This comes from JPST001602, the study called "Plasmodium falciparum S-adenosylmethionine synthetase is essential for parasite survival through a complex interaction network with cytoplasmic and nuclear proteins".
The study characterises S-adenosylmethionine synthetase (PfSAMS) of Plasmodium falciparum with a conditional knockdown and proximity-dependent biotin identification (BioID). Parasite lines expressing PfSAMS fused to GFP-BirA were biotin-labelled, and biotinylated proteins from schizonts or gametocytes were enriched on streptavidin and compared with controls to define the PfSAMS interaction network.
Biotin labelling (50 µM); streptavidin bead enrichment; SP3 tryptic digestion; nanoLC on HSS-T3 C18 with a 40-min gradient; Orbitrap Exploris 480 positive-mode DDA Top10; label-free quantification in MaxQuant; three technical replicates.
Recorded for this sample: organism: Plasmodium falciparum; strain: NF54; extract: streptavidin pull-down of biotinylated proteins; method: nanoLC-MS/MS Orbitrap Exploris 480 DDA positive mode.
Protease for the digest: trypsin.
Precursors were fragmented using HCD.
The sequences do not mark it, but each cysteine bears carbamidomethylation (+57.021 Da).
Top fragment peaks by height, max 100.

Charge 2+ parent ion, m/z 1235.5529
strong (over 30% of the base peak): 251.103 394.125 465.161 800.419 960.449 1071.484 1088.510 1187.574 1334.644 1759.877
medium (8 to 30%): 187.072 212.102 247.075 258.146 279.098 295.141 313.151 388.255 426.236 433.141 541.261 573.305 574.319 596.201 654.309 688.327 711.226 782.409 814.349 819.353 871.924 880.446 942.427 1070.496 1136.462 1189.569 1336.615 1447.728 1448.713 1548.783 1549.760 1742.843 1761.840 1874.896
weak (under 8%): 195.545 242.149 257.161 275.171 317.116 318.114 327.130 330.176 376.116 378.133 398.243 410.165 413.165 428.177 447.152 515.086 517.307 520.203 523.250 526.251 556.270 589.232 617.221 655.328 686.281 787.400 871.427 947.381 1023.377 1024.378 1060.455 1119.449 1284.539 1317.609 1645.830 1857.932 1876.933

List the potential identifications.
DYDAMDPNTLFVQCPEGELQK (99%)

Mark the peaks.
800.419 -> y7, 394.125 -> b3, 1759.877 -> y15, 960.449 -> y8, 1334.644 -> y11, 1187.574 -> y10, 465.161 -> b4, 1071.484 -> y9-NH3, 251.103 -> a2, 1088.510 -> y9, 313.151 -> PNT internal, 1447.728 -> y12, 279.098 -> b2, 574.319 -> y5, 433.141 -> DAMD internal, 711.226 -> b6, 1874.896 -> y16, 1070.496 -> y9-H2O, 388.255 -> y3, 212.102 -> PN internal, 426.236 -> PNTL internal, 295.141 -> PNT-H2O internal, 1136.462 -> b10, 596.201 -> b5, 573.305 -> PNTLF internal, 942.427 -> y8-H2O, 880.446 -> y15++, 258.146 -> y2-NH3, 654.309 -> PEGELQ internal, 1742.843 -> y15-NH3, 1548.783 -> y13, 247.075 -> MD internal, 782.409 -> y7-H2O, 187.072 -> DA internal, 871.924 -> y15-NH3++, 275.171 -> y2, 413.165 -> PEGE internal, 428.177 -> DPNT internal, 1119.449 -> b10-NH3, 1024.378 -> b9 13C, 871.427 -> y15-H2O++, 242.149 -> LQ internal, 447.152 -> b4-H2O, 327.130 -> DPN internal, 526.251 -> PEGEL internal, 1023.377 -> b9, 517.307 -> y4, 1317.609 -> y11-NH3, 318.114 -> DAM internal, 376.116 -> b3-H2O, 257.161 -> y2-H2O

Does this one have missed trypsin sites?
Zero.

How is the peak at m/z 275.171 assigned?
The identity of the m/z 275.171 peak is y2: the last 2 residues (QK), charge 1+.

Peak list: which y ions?
y2, y3, y4, y5, y7, y8, y9, y10, y11, y12, y13, y15 and y16.